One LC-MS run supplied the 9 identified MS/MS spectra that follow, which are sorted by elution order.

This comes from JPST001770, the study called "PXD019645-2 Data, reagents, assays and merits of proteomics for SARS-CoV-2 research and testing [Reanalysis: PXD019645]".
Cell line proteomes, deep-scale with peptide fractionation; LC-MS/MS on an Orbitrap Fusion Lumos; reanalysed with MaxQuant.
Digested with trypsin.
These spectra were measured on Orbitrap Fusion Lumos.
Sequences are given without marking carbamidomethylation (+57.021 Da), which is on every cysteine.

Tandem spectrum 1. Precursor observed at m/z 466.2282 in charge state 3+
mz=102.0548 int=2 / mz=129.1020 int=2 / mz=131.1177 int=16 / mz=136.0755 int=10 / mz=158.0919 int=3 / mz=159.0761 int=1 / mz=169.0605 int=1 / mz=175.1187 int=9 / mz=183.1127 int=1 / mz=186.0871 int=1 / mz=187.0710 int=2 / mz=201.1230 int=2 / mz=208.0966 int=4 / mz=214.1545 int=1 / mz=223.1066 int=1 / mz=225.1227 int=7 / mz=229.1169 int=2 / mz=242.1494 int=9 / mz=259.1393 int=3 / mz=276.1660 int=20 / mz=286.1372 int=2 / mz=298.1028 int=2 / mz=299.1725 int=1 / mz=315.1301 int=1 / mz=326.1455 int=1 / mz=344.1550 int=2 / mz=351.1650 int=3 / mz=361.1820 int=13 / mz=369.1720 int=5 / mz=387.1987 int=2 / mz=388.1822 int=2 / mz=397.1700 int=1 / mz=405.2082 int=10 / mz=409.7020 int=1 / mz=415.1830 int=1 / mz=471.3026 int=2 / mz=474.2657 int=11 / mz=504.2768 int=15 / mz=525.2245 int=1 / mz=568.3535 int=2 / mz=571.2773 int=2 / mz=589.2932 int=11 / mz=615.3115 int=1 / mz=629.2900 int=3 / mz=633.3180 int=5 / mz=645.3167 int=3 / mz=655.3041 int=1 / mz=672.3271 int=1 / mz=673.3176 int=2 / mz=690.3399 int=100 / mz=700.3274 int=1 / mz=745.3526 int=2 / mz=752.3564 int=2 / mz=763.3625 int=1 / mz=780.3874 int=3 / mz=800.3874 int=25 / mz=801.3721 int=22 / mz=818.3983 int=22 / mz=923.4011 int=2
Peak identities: 175.12 is y1 +R, 361.18 is y3 +GE, 474.27 is y4 +L, 589.29 is y5 +D, 752.36 is y6 +Y, 129.10 is b2^2+ +KK, 645.32 is b6, 923.40 is b8 +YD, 158.09 is y1-17, 344.16 is y3-17, 571.28 is y5-18, 102.05 is Imm-E, 136.08 is Imm-Y
Potential peptides:
- KKDEGSYDLGER: 99%
Backbone bonds with an ion: 6 of 11; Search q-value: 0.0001; Stretches of unproven order: D3-S6, G10-E11

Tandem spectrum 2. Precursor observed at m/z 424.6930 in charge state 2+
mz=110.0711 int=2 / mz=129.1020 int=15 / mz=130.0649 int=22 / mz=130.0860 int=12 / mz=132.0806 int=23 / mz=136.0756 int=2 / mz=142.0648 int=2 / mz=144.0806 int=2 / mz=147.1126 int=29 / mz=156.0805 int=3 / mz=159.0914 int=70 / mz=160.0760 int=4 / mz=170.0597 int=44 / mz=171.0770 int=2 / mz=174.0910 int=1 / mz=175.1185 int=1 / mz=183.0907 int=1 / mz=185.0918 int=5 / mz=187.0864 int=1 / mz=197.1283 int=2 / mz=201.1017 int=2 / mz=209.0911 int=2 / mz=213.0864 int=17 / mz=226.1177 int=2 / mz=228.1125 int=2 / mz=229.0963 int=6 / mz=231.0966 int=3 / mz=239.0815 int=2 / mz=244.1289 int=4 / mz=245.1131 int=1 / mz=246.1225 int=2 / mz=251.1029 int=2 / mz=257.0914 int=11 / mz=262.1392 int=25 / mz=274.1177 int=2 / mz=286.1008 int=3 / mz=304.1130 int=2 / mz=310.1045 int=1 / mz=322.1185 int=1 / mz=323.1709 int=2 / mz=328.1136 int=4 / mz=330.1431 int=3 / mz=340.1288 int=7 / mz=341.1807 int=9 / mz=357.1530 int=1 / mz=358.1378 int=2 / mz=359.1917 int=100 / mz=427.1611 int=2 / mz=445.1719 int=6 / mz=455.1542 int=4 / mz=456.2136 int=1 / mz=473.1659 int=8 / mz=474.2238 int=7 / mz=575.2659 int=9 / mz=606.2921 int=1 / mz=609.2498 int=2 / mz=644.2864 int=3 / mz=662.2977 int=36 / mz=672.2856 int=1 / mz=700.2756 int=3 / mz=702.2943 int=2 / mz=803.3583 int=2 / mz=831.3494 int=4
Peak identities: 147.11 is y1 +K, 262.14 is y2 +D, 359.19 is y3 +P, 575.27 is y5 +TD, 662.30 is y6 +S, 274.12 is b2 +WS, 129.10 is y1-18, 130.09 is y1-17, 244.13 is y2-18, 245.11 is y2-17, 341.18 is y3-18, 229.10 is y4-17^2+, 644.29 is y6-18, 357.15 is b3-18, 246.12 is a2, 185.09 is int DP-28, 213.09 is int DP, 286.10 is int STD-18, 304.11 is int STD, 328.11 is int DPD, 159.09 is Imm-W
Potential peptides:
- WSTDPDK: 99%
Backbone bonds with an ion: 5 of 6; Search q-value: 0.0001; Stretches of unproven order: T3-D4

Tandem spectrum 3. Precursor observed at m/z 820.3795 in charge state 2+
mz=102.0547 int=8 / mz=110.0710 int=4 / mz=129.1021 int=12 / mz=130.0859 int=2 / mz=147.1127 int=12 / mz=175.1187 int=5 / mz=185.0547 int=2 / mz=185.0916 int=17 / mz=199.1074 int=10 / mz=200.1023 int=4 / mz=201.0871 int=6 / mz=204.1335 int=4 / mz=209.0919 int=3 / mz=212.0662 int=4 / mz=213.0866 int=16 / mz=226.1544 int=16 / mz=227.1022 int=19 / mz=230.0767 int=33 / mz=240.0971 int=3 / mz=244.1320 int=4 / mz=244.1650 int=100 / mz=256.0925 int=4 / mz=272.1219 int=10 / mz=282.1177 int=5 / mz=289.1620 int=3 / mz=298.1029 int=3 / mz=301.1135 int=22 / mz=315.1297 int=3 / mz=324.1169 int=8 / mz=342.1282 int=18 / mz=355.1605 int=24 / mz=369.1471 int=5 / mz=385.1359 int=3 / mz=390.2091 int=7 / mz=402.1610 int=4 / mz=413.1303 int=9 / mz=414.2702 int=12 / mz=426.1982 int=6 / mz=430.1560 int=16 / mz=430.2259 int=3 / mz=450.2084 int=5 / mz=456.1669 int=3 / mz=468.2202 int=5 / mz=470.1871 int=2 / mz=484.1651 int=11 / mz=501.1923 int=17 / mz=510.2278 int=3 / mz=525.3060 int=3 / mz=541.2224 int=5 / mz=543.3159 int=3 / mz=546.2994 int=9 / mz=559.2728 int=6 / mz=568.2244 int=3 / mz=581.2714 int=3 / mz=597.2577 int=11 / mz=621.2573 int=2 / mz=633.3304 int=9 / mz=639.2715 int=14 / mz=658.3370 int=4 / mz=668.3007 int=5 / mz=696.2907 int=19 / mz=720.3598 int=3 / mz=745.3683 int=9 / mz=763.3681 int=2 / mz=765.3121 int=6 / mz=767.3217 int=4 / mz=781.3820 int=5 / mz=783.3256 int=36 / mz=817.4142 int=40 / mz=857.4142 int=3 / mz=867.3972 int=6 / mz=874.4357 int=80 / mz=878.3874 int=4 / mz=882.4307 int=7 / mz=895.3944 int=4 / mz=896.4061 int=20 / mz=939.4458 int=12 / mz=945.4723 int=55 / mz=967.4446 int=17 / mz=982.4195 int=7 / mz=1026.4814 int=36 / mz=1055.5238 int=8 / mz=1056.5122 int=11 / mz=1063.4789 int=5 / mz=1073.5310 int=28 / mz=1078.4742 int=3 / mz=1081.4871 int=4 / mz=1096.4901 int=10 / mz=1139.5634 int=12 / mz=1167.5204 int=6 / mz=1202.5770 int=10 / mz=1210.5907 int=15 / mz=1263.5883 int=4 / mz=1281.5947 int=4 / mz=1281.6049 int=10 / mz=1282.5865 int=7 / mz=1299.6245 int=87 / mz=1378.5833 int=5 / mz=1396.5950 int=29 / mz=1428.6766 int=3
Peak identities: 147.11 is y1 +K, 244.17 is y2 +P, 430.23 is y4 +AD, 559.27 is y5 +E, 658.34 is y6 +V, 745.37 is y7 +S, 882.43 is y8 +H, 939.45 is y9 +G, 1026.48 is y10 +S, 1139.56 is y11 +I, 1210.59 is y12 +A, 230.08 is b2 +DN, 301.11 is b3 +A, 430.16 is b4 +E, 501.19 is b5 +A, 895.39 is b9, 982.42 is b10 +S, 1081.49 is b11 +V, 1396.60 is b14 +EAD, 129.10 is y1-18, 130.09 is y1-17, 226.15 is y2-18, 212.07 is b2-18, 413.13 is b4-17, 484.17 is b5-17, 597.26 is b6-17, 1063.48 is b11-18, 1378.58 is b14-18, 402.16 is a4, 867.40 is a9, 272.12 is int AEA, 282.12 is int SGH, 315.13 is int NAE, 102.05 is Imm-E, 110.07 is Imm-H
Potential peptides:
- DNAEAISGHSVEADPK: 99%
Backbone bonds with an ion: 13 of 15; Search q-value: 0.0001; Stretches of unproven order: D1-N2, A13-D14

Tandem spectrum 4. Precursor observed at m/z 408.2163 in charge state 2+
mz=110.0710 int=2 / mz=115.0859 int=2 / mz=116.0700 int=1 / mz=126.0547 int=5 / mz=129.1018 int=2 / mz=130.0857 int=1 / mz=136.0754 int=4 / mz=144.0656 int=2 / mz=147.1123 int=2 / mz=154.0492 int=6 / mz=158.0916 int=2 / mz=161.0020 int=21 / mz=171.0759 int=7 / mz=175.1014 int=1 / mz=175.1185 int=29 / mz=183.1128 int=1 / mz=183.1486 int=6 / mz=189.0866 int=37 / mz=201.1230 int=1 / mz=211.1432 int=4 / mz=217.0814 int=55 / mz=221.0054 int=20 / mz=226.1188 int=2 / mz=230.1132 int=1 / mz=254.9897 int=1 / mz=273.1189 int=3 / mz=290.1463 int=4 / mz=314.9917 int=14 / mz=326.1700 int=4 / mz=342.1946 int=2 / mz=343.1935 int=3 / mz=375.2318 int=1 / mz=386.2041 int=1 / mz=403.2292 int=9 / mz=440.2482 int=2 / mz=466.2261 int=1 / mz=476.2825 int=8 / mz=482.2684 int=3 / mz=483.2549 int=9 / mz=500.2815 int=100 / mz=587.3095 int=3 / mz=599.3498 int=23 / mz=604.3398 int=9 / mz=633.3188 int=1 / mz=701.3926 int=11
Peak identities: 175.12 is y1 +R, 290.15 is y2 +D, 403.23 is y3 +L, 500.28 is y4 +P, 599.35 is y5 +V, 217.08 is b2 +SE, 158.09 is y1-17, 273.12 is y2-17, 386.20 is y3-17, 482.27 is y4-18, 483.25 is y4-17, 189.09 is a2, 183.15 is int PL-28, 211.14 is int PL, 326.17 is int EVP
Potential peptides:
- SEVPLDR: 98%
Backbone bonds with an ion: 5 of 6; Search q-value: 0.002; Stretches of unproven order: S1-E2

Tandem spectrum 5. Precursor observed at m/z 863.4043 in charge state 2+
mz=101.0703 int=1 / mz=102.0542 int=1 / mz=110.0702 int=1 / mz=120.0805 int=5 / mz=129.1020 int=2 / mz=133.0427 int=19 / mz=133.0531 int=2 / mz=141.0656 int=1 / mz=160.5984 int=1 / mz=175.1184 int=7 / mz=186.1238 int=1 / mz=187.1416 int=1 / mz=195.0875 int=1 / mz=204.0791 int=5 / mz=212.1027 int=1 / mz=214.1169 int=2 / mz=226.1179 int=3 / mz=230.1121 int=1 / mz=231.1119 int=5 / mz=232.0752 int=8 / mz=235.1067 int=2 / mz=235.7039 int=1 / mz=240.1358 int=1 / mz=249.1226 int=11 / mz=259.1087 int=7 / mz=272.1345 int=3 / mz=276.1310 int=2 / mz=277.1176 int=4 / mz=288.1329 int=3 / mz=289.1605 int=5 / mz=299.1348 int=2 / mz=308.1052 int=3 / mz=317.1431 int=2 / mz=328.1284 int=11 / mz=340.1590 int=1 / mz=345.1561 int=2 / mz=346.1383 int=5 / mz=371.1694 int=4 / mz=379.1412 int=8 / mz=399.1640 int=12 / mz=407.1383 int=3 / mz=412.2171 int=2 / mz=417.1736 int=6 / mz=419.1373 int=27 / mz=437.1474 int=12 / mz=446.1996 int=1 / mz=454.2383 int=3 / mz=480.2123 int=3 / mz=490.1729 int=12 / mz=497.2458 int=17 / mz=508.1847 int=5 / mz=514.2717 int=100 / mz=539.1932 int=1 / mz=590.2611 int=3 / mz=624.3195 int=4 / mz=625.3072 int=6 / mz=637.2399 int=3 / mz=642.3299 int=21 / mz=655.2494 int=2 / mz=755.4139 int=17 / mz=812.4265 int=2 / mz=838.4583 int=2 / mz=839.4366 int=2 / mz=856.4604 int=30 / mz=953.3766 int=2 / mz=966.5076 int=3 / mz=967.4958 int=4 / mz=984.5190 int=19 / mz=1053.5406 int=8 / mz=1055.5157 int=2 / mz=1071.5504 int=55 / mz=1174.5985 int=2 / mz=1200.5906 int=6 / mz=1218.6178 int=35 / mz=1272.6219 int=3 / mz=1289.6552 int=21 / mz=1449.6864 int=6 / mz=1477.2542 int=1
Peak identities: 175.12 is y1 +R, 289.16 is y2 +N, 514.27 is y4 +PQ, 642.33 is y5 +Q, 755.41 is y6 +L, 856.46 is y7 +T, 984.52 is y8 +Q, 1071.55 is y9 +S, 1218.62 is y10 +F, 1289.66 is y11 +A, 1449.69 is y12 +C, 277.12 is b2 +EF, 437.15 is b3 +C, 508.18 is b4 +A, 655.25 is b5 +F, 272.13 is y2-17, 497.25 is y4-17, 625.31 is y5-17, 838.46 is y7-18, 839.44 is y7-17, 966.51 is y8-18, 967.50 is y8-17, 1053.54 is y9-18, 1272.62 is y11-17, 259.11 is b2-18, 419.14 is b3-18, 490.17 is b4-18, 637.24 is b5-18, 953.38 is b8-18, 102.05 is a1, 249.12 is a2, 204.08 is int CA-28, 212.10 is int QT-18, 226.12 is int QP, 230.11 is int QT, 232.08 is int CA, 235.11 is int FS, 299.13 is int SQT-18, 308.11 is int FC, 317.14 is int SQT, 340.16 is int PQN, 379.14 is int FCA, 101.07 is Imm-Q, 120.08 is Imm-F, 133.04 is Imm-C(cam)
Potential peptides:
- EFCAFSQTLQPQNR: 99%
Backbone bonds with an ion: 11 of 13; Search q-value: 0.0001; Stretches of unproven order: E1-F2, P11-Q12

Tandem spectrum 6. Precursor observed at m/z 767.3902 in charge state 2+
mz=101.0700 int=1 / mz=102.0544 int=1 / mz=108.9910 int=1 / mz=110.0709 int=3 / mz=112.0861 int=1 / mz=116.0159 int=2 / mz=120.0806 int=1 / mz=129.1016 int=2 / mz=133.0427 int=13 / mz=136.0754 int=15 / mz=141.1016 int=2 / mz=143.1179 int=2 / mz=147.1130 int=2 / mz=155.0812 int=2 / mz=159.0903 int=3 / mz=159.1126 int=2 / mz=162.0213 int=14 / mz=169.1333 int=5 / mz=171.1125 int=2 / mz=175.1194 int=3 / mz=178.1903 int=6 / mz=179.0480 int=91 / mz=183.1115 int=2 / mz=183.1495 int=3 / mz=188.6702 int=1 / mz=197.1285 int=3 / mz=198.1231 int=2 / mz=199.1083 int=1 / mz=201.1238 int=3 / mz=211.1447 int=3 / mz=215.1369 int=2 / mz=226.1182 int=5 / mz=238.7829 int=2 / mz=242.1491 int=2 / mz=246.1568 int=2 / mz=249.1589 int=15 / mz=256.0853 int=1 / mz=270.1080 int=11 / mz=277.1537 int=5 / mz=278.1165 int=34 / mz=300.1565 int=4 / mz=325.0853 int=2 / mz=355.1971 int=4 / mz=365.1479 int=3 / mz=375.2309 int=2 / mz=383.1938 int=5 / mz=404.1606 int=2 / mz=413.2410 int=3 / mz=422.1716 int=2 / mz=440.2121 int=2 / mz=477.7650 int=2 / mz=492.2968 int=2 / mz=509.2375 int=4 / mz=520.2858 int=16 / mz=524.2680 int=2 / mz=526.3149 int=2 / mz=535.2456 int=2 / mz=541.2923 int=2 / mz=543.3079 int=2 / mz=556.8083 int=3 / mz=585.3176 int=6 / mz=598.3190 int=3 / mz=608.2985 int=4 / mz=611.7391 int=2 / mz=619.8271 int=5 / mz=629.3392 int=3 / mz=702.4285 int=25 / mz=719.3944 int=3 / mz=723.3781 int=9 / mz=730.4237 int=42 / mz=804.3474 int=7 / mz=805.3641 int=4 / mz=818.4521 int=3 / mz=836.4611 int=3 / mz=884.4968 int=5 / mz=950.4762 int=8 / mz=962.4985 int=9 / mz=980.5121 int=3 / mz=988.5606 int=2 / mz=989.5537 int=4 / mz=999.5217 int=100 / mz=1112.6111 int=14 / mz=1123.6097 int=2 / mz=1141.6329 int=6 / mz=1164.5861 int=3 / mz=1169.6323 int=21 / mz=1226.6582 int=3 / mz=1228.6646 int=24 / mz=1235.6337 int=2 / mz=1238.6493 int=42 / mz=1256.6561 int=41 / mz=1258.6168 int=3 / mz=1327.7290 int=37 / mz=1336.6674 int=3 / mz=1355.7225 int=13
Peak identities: 179.05 is y1 +C, 278.12 is y2 +V, 365.15 is y3 +S, 422.17 is y4 +G, 804.35 is y8, 277.15 is b2 +YL, 520.29 is b4 +SR, 730.42 is b6 +PL, 884.50 is b8 +PG, 999.52 is b9 +D, 1112.61 is b10 +L, 556.81 is b10^2+, 1169.63 is b11 +G, 585.32 is b11^2+, 1256.66 is b12 +S, 1355.72 is b13 +V, 404.16 is y4-18, 1238.65 is b12-18, 619.83 is b12-18^2+, 249.16 is a2, 702.43 is a6, 1141.63 is a11, 1228.66 is a12, 1327.73 is a13, 143.12 is int LG-28, 155.08 is int PG, 171.11 is int LG, 183.11 is int LS-18, 183.15 is int PL-28, 201.12 is int LS, 211.14 is int PL, 270.11 is int PGD, 383.19 is int LPGD, 440.21 is int PGDLG, 112.09 is Imm-R-17, 133.04 is Imm-C(cam), 136.08 is Imm-Y
Potential peptides:
- YLSRPLPGDLGSVC: 99%
Backbone bonds with an ion: 9 of 13; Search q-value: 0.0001; Stretches of unproven order: Y1-L2, S3-R4, P5-L6, P7-G8

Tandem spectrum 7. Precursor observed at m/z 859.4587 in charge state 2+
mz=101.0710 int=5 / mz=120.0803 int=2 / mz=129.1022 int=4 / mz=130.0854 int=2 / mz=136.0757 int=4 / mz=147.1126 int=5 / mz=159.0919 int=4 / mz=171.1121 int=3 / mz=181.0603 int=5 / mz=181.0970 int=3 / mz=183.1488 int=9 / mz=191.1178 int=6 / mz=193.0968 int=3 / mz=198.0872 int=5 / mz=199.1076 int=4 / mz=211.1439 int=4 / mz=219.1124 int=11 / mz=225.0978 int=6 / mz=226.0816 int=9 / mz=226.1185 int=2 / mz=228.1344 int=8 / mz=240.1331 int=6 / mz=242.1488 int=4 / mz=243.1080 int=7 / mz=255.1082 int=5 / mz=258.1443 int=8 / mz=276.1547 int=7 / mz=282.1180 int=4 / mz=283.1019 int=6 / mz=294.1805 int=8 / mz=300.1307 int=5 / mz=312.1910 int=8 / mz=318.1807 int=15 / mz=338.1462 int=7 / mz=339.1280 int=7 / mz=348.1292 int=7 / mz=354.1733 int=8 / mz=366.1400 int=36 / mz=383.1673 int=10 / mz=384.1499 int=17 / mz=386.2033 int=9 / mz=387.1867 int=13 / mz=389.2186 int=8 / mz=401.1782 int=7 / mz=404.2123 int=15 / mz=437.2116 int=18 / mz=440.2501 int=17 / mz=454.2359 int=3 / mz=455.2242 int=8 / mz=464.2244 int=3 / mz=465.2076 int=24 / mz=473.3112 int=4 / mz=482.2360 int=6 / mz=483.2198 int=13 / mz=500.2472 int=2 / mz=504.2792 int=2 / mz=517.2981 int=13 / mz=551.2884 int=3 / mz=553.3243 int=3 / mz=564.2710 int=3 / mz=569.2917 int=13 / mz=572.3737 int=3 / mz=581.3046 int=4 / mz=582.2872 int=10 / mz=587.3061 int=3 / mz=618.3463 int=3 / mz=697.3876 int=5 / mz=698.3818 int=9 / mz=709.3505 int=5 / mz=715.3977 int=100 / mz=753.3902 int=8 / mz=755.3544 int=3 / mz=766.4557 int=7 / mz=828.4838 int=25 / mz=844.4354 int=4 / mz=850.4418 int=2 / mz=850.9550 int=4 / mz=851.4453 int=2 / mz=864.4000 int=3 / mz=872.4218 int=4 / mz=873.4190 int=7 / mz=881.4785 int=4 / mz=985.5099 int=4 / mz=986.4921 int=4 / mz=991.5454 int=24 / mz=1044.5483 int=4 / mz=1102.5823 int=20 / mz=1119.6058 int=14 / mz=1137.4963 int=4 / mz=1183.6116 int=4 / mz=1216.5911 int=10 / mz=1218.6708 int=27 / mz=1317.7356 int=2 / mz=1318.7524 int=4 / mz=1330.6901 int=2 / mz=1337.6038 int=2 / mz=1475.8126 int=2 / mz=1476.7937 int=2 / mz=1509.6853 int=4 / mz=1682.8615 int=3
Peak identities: 147.11 is y1 +K, 276.15 is y2 +E, 404.21 is y3 +Q, 517.30 is y4 +L, 618.35 is y5 +T, 715.40 is y6 +P, 828.48 is y7 +L, 991.55 is y8 +Y, 1119.61 is y9 +Q, 1218.67 is y10 +V, 1317.74 is y11 +V, 1475.81 is y13 +GT, 243.11 is b2 +QN, 300.13 is b3 +G, 401.18 is b4 +T, 500.25 is b5 +V, 129.10 is y1-18, 130.09 is y1-17, 258.14 is y2-18, 386.20 is y3-18, 387.19 is y3-17, 697.39 is y6-18, 1102.58 is y9-17, 225.10 is b2-18, 226.08 is b2-17, 282.12 is b3-18, 283.10 is b3-17, 383.17 is b4-18, 384.15 is b4-17, 482.24 is b5-18, 483.22 is b5-17, 581.30 is b6-18, 582.29 is b6-17, 872.42 is b8-18, 873.42 is b8-17, 985.51 is b9-18, 986.49 is b9-17, 1183.61 is b11-18, 101.07 is a1, 850.96 is prec-17^2+, 171.11 is int PT-28, 181.10 is int PT-18, 183.15 is int LP-28, 199.11 is int PT, 211.14 is int LP, 228.13 is int VQ, 242.15 is int LQ, 294.18 is int LPT-18, 312.19 is int LPT, 440.25 is int PTLQ, 504.28 is int VQYL, 569.29 is int PTLQE, 136.08 is Imm-Y
Potential peptides:
- QNGTVVQYLPTLQEK: 99%
Backbone bonds with an ion: 13 of 14; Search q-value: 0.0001; Stretches of unproven order: Q1-N2

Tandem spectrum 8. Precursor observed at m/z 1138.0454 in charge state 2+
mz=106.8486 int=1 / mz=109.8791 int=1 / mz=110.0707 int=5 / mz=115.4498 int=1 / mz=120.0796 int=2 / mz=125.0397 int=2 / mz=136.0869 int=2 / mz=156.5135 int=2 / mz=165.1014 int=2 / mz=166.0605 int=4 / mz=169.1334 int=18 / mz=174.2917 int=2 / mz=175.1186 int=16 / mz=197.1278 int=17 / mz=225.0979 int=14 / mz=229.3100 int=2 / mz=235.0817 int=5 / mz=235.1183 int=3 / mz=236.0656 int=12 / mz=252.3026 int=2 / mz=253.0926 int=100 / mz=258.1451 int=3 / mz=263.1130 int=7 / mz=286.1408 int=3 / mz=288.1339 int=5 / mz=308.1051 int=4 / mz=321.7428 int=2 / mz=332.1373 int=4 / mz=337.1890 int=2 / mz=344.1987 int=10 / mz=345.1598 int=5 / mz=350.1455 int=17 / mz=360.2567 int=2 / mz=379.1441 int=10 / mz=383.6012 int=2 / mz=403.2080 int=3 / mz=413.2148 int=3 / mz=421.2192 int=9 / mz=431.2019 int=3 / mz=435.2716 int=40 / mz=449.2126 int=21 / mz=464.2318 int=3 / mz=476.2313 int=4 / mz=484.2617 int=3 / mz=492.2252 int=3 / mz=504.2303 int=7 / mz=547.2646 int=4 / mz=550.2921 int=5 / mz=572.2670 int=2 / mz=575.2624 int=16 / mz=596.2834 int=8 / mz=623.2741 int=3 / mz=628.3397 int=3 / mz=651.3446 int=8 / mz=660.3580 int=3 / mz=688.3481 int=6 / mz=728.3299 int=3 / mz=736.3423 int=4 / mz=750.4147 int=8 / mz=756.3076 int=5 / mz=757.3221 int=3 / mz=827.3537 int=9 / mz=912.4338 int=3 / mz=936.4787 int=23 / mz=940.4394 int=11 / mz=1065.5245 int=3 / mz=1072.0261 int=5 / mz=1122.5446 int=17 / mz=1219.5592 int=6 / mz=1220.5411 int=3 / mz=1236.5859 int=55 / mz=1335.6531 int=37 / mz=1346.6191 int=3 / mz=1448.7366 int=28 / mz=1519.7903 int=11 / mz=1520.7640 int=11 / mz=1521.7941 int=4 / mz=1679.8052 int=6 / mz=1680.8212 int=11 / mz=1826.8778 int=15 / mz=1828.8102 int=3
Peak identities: 175.12 is y1 +R, 435.27 is y3 +FL, 550.29 is y4 +D, 651.34 is y5 +T, 750.41 is y6 +V, 936.48 is y8 +GE, 1065.52 is y9 +E, 1122.54 is y10 +G, 1236.59 is y11 +N, 1335.65 is y12 +V, 1448.74 is y13 +L, 1519.79 is y14 +A, 1679.81 is y15 +C, 1826.88 is y16 +F, 253.09 is b2 +DH, 350.15 is b3 +P, 449.21 is b4 +V, 596.28 is b5 +F, 756.31 is b6 +C, 827.35 is b7 +A, 940.44 is b8 +L, 1219.56 is y11-17, 1072.03 is y19-17^2+, 235.08 is b2-18, 332.14 is b3-18, 431.20 is b4-18, 225.10 is a2, 421.22 is a4, 912.43 is a8, 169.13 is int PV-28, 197.13 is int PV, 235.12 is int HP, 286.14 is int GEV, 308.11 is int FC, 344.20 is int PVF, 345.16 is int CAL, 379.14 is int FCA, 492.23 is int FCAL, 504.23 is int PVFC, 575.26 is int PVFCA, 688.35 is int PVFCAL, 110.07 is Imm-H, 120.08 is Imm-F, 1680.82 is y15 iso1
Potential peptides:
- DHPVFCALVNGEGEVTDFLR: 99%
Backbone bonds with an ion: 16 of 19; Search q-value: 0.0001; Stretches of unproven order: D1-H2, G13-E14, F18-L19

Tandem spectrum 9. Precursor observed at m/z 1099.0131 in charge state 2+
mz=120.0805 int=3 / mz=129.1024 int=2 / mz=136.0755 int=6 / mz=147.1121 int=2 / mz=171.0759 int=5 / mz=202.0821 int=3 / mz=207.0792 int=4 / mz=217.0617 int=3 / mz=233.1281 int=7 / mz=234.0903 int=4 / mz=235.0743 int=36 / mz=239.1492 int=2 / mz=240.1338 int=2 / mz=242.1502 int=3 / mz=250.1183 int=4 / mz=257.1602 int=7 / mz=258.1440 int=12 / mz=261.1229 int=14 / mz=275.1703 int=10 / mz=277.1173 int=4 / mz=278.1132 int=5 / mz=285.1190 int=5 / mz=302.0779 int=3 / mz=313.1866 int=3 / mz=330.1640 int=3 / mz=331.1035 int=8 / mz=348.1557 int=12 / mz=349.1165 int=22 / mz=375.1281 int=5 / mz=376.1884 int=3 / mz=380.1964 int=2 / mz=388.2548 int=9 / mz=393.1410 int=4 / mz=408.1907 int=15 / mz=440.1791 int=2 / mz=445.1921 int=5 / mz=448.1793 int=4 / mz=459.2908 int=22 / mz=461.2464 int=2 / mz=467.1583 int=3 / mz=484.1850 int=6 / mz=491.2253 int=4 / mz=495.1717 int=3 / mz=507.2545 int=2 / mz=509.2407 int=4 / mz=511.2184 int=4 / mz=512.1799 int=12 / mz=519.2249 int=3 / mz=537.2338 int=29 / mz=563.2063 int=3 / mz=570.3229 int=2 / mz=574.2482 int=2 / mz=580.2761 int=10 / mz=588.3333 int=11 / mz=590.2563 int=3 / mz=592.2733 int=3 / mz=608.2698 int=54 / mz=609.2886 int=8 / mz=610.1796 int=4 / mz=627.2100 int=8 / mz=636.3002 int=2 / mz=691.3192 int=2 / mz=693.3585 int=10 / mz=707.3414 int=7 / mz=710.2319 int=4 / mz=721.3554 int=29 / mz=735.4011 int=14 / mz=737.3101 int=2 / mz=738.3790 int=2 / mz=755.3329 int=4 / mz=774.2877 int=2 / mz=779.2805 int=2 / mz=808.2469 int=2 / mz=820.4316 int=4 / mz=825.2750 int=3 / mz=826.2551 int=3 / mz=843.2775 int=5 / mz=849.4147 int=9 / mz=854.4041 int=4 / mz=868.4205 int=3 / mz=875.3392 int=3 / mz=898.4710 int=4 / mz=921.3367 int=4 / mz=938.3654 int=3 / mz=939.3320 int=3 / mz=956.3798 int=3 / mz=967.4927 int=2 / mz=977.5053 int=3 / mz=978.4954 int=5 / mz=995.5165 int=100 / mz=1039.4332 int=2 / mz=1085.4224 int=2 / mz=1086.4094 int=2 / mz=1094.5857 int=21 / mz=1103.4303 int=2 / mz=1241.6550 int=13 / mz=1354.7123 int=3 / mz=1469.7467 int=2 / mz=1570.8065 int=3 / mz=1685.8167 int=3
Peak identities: 147.11 is y1 +K, 275.17 is y2 +Q, 388.25 is y3 +I, 459.29 is y4 +A, 588.33 is y5 +E, 735.40 is y6 +F, 898.47 is y7 +Y, 995.52 is y8 +P, 1094.59 is y9 +V, 1241.66 is y10 +F, 1570.81 is y13 +TDL, 235.07 is b2 +M(ox)S, 349.12 is b3 +N, 512.18 is b4 +Y, 627.21 is b5 +D, 843.28 is b7 +TD, 1103.43 is b9 +LF, 129.10 is y1-18, 257.16 is y2-18, 258.14 is y2-17, 570.32 is y5-18, 977.51 is y8-18, 978.50 is y8-17, 171.08 is b2-64, 217.06 is b2-18, 285.12 is b3-64, 331.10 is b3-18, 448.18 is b4-64, 563.21 is b5-64, 610.18 is b5-17, 779.28 is b7-64, 825.28 is b7-18, 826.26 is b7-17, 939.33 is b8-17, 1039.43 is b9-64, 1085.42 is b9-18, 1086.41 is b9-17, 207.08 is a2, 484.19 is a4, 202.08 is int SN, 233.13 is int PY-28, 242.15 is int IQ, 250.12 is int NY-28, 261.12 is int PY, 277.12 is int FE, 278.11 is int NY, 313.19 is int AIQ, 330.16 is int TDL, 348.16 is int FEA, 376.19 is int DLF, 393.14 is int NYD, 408.19 is int PYF, 440.18 is int YFE, 445.19 is int DTDL, 495.17 is int YDTD, 507.25 is int FVPY, 511.22 is int YFEA, 537.23 is int PYFE, 608.27 is int PYFEA, 721.36 is int PYFEAI, 120.08 is Imm-F, 136.08 is Imm-Y
Potential peptides:
- M(ox)SNYDTDLFVPYFEAIQK: 99%
Backbone bonds with an ion: 15 of 17; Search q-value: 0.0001; Stretches of unproven order: M1-S2, T6-D7